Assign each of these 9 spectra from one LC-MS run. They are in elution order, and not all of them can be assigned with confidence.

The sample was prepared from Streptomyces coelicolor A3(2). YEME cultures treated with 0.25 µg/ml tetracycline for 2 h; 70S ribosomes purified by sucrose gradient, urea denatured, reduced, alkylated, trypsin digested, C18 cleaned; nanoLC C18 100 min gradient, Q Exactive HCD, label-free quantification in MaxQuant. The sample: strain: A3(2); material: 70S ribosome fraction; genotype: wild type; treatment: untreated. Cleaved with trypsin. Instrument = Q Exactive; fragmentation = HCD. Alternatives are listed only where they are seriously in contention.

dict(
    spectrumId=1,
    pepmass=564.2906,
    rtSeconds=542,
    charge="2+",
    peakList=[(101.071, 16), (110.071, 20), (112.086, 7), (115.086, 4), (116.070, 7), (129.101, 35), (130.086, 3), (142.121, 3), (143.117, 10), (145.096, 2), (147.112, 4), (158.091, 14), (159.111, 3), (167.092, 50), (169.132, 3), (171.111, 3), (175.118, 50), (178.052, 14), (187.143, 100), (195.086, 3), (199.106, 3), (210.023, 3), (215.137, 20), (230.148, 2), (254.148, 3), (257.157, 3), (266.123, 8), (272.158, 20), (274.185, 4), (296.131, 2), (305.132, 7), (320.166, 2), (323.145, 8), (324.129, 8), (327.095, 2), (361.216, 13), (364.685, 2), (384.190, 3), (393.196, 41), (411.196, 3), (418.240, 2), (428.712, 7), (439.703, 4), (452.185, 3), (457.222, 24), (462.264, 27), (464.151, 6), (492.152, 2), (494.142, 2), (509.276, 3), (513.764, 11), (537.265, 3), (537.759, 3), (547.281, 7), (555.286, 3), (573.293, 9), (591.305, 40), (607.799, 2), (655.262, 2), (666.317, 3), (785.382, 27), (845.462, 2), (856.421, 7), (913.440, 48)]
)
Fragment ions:
- y1 +R, 175.118
- y2 +V, 274.185
- y3 +S, 361.216
- y4 +T, 462.264
- y5 +E, 591.305
- y6 +H[+57.0215], 785.382
- y6 2+, 393.196
- y7 +A, 856.421
- y7 2+, 428.712
- y8 +G, 913.440
- y8 2+, 457.222
- y9 2+ +L, 513.764
- b2 +TL, 215.137
- b3 +G, 272.158
- b6 +AH[+57.0215]E, 666.317
- b7 2+ +T, 384.190
- y1-NH3, 158.091
- y2-NH3, 257.157
- y5-H2O, 573.293
- b3-H2O, 254.148
- a2, 187.143
- precursor-H2O 2+, 555.286
- int LG-CO, 143.117
- int LG, 171.111
- int AH[+57.0215], 266.123
- int H[+57.0215]E-CO, 296.131
- int GAH[+57.0215], 323.145
- int H[+57.0215]E, 324.129
- int GAH[+57.0215]E, 452.185
- immonium H, 110.071
- immonium R-NH3, 112.086
Assignment: TLGAH[+57.0215]ETSVR, leaning
Observed mass: 1126.567 Da

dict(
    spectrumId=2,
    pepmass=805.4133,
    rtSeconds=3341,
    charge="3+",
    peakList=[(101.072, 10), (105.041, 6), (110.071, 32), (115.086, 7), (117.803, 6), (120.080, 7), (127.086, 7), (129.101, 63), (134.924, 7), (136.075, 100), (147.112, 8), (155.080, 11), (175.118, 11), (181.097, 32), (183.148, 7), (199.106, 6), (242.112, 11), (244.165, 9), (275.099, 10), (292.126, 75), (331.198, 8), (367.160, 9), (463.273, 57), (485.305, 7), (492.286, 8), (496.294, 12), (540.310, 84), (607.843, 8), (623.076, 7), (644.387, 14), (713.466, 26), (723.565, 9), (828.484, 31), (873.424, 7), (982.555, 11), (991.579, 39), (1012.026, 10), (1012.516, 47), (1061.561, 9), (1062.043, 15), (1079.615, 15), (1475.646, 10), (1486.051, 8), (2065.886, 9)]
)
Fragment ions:
- y1 +K, 147.112
- y2 +P, 244.165
- y5 +MRL, 644.387
- y8 +PLH, 991.579
- y8 2+, 496.294
- y17 2+, 1012.026
- y18 2+ +V, 1061.561
- b2 +YQ, 292.126
- y1-H2O, 129.101
- b2-NH3, 275.099
- immonium Q, 101.072
- immonium H, 110.071
- immonium F, 120.080
- immonium Y, 136.075
Assignment: YQVPERFEGGQMPLHMRLPK with an M+1 precursor, leaning; alternatively YQVPERFEGGQ[+0.9840]MPLHMRLPK, doubtful
Observed mass: 2413.218 Da (M+1 peak)

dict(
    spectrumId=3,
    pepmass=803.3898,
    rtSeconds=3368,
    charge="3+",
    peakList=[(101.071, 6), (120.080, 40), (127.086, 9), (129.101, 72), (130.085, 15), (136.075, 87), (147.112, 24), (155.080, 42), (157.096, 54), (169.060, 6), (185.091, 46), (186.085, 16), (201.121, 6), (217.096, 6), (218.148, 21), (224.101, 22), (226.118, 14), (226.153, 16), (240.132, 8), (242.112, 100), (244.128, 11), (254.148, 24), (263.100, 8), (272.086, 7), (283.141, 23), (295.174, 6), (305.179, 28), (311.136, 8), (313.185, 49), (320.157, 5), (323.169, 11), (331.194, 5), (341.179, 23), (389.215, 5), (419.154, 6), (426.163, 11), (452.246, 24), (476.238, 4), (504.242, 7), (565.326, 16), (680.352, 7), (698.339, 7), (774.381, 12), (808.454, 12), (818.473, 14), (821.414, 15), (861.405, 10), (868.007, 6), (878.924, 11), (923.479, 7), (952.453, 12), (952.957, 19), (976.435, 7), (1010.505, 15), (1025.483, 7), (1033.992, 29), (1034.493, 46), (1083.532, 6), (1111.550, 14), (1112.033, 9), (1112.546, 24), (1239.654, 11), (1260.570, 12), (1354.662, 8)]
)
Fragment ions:
- y1 +K, 147.112
- y2 +A, 218.148
- y3 +S, 305.179
- y4 +F, 452.246
- y5 +I, 565.326
- y6 +D, 680.352
- y7 +K, 808.454
- y8 +D, 923.479
- y9 +S, 1010.505
- y10 +T, 1111.550
- y11 +K, 1239.654
- y12 +D, 1354.662
- y15 2+ +SSI, 821.414
- y16 2+ +D, 878.924
- y17 2+ +F, 952.453
- y18 2+ +Y, 1033.992
- y19 2+ +V, 1083.532
- y20 2+ +G, 1112.033
- b2 +SP, 185.091
- b3 +G, 242.112
- b4 +V, 341.179
- b5 +Y, 504.242
- y1-H2O, 129.101
- y1-NH3, 130.085
- y2-NH3, 201.121
- y18-NH3 2+, 1025.483
- b3-H2O, 224.101
- b4-H2O, 323.169
- a2, 157.096
- a4, 313.185
- int PG-CO, 127.086
- int PG, 155.080
- int DK, 244.128
- int PGV, 254.148
- int FD, 263.100
- int YF-CO, 283.141
- int YF, 311.136
- int GVY, 320.157
- int YFD, 426.163
- immonium F, 120.080
- immonium Y, 136.075
- y17 2+ iso1, 952.957
- y18 2+ iso1, 1034.493
- y10 iso1, 1112.546
Assignment: SPGVYFDSSIDKTSDKDIFSAK with an M+1 precursor, confident
Calculated monoisotopic mass: 2406.1591 Da; Backbone bonds with an ion: 18 of 21; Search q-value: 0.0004; Observed mass: 2407.148 Da (M+1 peak)

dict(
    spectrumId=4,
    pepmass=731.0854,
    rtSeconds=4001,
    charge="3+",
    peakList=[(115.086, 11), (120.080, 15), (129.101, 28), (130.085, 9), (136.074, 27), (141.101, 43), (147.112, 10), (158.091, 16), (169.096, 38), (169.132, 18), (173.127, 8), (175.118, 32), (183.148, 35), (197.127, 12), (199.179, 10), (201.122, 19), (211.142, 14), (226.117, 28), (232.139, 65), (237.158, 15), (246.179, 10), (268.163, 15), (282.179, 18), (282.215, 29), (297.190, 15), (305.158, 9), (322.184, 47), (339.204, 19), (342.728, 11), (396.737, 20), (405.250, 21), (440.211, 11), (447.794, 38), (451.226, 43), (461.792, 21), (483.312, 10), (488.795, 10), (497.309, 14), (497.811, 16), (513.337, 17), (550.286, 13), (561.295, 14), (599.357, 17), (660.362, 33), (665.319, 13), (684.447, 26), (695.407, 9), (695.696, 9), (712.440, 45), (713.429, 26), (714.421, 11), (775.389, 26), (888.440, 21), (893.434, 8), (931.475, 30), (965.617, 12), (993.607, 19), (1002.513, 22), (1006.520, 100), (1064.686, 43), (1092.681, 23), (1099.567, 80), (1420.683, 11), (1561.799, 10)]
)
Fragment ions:
- y1 +R, 175.118
- y2 +G, 232.139
- y5 +TID, 561.295
- y6 +V, 660.362
- y7 +D, 775.389
- y9 +GV, 931.475
- y10 +A, 1002.513
- y11 +P, 1099.567
- y11 2+, 550.286
- b5, 599.357
- b6 +L, 712.440
- b7 2+ +P, 405.250
- b8 2+ +I, 461.792
- b9 +A, 993.607
- b9 2+, 497.309
- b10 +V, 1092.681
- y1-NH3, 158.091
- b7-NH3 2+, 396.737
- b9-NH3 2+, 488.795
- a6, 684.447
- a9, 965.617
- a10, 1064.686
- int PAG, 226.117
- int AVP, 268.163
- int PIA, 282.179
- int PAGVD, 440.211
- b9 2+ iso1, 497.811
Assignment: [+57.0215]-SRIGKLPIAVPAGVDVTIDGR, tentative; alternatively SRIGK[+57.0215]LPIAVPAGVDVTIDGR, doubtful
Observed mass: 2190.234 Da

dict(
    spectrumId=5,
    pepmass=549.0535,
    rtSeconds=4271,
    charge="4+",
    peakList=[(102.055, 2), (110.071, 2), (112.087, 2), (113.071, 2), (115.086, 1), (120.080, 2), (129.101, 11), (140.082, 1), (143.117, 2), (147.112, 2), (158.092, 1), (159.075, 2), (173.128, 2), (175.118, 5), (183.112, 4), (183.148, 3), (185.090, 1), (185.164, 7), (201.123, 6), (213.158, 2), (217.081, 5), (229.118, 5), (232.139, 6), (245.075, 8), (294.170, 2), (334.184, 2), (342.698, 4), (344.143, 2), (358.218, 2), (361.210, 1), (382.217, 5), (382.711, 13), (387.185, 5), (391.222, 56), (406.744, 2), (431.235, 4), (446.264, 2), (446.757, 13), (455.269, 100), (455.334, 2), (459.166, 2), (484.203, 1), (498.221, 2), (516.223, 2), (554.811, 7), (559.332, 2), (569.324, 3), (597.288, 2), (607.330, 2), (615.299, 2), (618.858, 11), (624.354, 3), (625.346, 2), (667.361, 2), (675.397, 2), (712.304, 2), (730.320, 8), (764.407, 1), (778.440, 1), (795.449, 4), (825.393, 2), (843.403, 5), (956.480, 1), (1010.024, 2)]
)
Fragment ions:
- y1 +K, 147.112
- y6, 559.332
- y7 2+ +R, 358.218
- y8 2+ +P, 406.744
- y9 2+ +P, 455.269
- y11 2+ +LD, 569.324
- y12 2+ +V, 618.858
- y13 2+ +I, 675.397
- b2 +TG, 159.075
- b4 +ID, 387.185
- b5 +E, 516.223
- b6 +V, 615.299
- b7 +D, 730.320
- b8 +L, 843.403
- b9 +I, 956.480
- y1-H2O, 129.101
- y8-NH3, 795.449
- y9-NH3 2+, 446.757
- b5-H2O, 498.221
- b6-H2O, 597.288
- b7-H2O, 712.304
- b8-H2O, 825.393
- int IV-CO, 185.164
- int ID-CO, 201.123
- int IV, 213.158
- int DE-CO, 217.081
- int ID, 229.118
- int DE, 245.075
- int DEV, 344.143
- int PRAG, 382.217
- int DEVD, 459.166
- immonium E, 102.055
- immonium R-NH3, 112.087
Assignment: TGIDEVDLIVLDPPRAGAGRK with an M+1 precursor, confident
Calculated monoisotopic mass: 2191.1961 Da; Backbone bonds with an ion: 13 of 20; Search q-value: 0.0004; Observed mass: 2192.185 Da (M+1 peak)

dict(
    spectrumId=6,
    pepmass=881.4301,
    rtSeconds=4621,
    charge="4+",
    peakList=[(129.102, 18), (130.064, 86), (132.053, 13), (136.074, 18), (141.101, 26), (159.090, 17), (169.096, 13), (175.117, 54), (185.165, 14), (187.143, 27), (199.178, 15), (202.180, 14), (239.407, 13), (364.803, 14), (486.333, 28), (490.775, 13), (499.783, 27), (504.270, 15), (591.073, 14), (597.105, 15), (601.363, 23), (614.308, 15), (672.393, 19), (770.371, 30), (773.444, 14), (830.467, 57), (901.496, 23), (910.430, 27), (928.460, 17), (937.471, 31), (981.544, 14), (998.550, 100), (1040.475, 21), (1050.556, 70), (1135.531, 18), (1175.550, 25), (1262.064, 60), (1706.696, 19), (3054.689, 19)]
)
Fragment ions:
- y1 +R, 175.117
- y4 +VLV, 486.333
- y5 +D, 601.363
- y6 +A, 672.393
- y7 +T, 773.444
- y8 +G, 830.467
- y9 +A, 901.496
- y10 +P, 998.550
- y10 2+, 499.783
- y21 2+, 1175.550
- b7, 770.371
- y10-NH3, 981.544
- y10-H2O 2+, 490.775
- b9-NH3, 1040.475
- int PA-CO, 141.101
- int PA, 169.096
- immonium Y, 136.074
- immonium W, 159.090
Assignment: RTPGTEQWTLPAFERYDQETDPAGTADVLVR with an M+3 precursor, leaning; alternatively RTPGTEQWTLPAFERYDQ[+0.9840]ETDPAGTADVLVR with an M+2 precursor, doubtful
Observed mass: 3521.691 Da (M+3 peak)

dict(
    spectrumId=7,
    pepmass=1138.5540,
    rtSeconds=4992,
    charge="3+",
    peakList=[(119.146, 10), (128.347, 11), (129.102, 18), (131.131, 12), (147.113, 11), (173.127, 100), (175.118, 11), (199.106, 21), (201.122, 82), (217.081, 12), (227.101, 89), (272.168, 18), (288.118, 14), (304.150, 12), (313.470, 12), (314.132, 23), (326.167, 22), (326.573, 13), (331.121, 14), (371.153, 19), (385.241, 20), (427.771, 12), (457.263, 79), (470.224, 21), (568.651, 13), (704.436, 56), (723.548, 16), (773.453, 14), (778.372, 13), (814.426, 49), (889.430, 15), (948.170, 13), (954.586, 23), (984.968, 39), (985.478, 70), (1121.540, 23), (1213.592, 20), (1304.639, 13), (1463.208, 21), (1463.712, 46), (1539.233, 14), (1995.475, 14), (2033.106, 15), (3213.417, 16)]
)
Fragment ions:
- y1 +R, 175.118
- y6, 704.436
- y14 2+, 814.426
- y19 2+, 1121.540
- y21 2+ +AL, 1213.592
- y26 2+, 1463.208
- b2 +TV, 201.122
- b5-H2O, 470.224
- a2, 173.127
- int TDA, 288.118
- int PES, 314.132
- y26 2+ iso1, 1463.712
Assignment: TVTDAPESSVALSWPEDAHTDRVEDFIGIVR with an M+1 precursor, tentative
Observed mass: 3412.640 Da (M+1 peak)

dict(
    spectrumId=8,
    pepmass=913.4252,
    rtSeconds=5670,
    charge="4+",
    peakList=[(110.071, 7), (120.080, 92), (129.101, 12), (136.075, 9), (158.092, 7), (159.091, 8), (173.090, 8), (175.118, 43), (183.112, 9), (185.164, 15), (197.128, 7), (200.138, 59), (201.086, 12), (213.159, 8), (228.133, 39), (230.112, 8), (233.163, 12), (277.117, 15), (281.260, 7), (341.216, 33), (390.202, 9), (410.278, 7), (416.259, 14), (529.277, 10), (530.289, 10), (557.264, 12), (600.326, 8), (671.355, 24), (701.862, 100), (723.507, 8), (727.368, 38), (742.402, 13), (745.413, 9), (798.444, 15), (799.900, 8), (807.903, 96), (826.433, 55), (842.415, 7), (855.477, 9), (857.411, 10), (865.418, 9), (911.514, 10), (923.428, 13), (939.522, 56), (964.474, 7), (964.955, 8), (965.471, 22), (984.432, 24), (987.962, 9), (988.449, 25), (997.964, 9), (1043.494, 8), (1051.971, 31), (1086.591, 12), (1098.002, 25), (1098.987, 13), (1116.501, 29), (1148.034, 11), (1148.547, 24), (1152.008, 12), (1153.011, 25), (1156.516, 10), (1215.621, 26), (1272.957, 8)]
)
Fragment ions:
- y1 +R, 175.118
- y4 +AAV, 416.259
- y7 +SEL, 745.413
- y13 2+, 701.862
- y15 2+ +PD, 807.903
- y16 2+ +D, 865.418
- y19 2+ +EED, 1051.971
- y20 2+ +E, 1116.501
- y21 2+ +A, 1152.008
- b5, 557.264
- b7 +LG, 727.368
- b8 +V, 826.433
- b9 +L, 939.522
- b10 +F, 1086.591
- b11 +E, 1215.621
- y1-NH3, 158.092
- a8, 798.444
- int AE-CO, 173.090
- int VL-CO, 185.164
- int AE, 201.086
- int VL, 213.159
- int FE, 277.117
- int LFE, 390.202
- immonium F, 120.080
Assignment: GRIDDLGVLFEMAEEEDDPDTRAEAESELAAVR with an M+2 precursor, fairly confident
Calculated monoisotopic mass: 3647.6897 Da; Backbone bonds with an ion: 15 of 32; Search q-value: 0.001; Observed mass: 3649.672 Da (M+2 peak)

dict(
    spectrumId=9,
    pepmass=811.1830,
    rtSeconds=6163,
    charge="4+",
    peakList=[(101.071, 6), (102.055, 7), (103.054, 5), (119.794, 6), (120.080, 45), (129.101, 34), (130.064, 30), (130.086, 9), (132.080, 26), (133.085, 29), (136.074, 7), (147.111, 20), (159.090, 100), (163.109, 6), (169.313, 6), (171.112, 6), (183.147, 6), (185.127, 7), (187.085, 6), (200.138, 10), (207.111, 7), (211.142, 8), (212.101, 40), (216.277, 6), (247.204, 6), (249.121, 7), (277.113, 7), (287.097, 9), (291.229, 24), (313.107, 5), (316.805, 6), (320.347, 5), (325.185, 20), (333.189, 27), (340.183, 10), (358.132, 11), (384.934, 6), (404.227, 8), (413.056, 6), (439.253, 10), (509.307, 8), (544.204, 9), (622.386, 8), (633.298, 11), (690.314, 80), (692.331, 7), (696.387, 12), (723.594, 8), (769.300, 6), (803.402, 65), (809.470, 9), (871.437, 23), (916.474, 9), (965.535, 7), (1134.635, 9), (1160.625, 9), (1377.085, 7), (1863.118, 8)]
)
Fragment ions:
- y1 +K, 147.111
- y2 +W, 333.189
- y3 +A, 404.227
- y5 +ND, 633.298
- y6 +G, 690.314
- y7 +L, 803.402
- y8 +L, 916.474
- b7, 809.470
- y1-H2O, 129.101
- y1-NH3, 130.086
- int LG, 171.112
- int PL-CO, 183.147
- int LA, 185.127
- int PL, 211.142
- int PN, 212.101
- int GND, 287.097
- int PNL, 325.185
- int EPL, 340.183
- int GNDA, 358.132
- int PLEV, 439.253
- int PNLLA, 509.307
- int PNLLAL, 622.386
- immonium Q, 101.071
- immonium E, 102.055
- immonium F, 120.080
- immonium W, 159.090
Assignment: IKEPLEVPNLLALQTESFDWLLGNDAWK with an M+2 precursor, tentative; alternatively IKEPLEVPN[+0.9840]LLALQTESFDWLLGNDAWK with an M+1 precursor, doubtful
Observed mass: 3240.703 Da (M+2 peak)